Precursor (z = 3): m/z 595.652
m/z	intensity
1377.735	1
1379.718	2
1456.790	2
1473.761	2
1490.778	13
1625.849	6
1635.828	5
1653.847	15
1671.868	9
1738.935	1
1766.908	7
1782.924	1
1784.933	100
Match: [Acetyl]-ASQKRPSQRHGSKYL, fairly confident
Formula: C76H125N27O23
Calculated monoisotopic mass: 1783.9442 Da
Share of listed intensity explained: 92%
Bonds covered: 4 of 14
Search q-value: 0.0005
Organism: Rattus norvegicus
Neutral mass: 1783.934 Da
Stretches of unproven order: S2-Q3, K4-K13
Interpreted peaks: 1456.790 (y12), 1473.761 (b13-NH3), 1490.778 (b13), 1625.849 (a14), 1635.828 (b14-H2O), 1653.847 (b14), 1671.868 (y14), 1784.933 (precursor)

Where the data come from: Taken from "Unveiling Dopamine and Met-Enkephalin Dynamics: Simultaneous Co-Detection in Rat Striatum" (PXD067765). organism=Rattus norvegicus. Conditions of this sample: material: striatal slice releasate; extract: C18 microbead capture. Undigested sample; no protease applied. The instrument in this experiment was timsTOF Pro 2.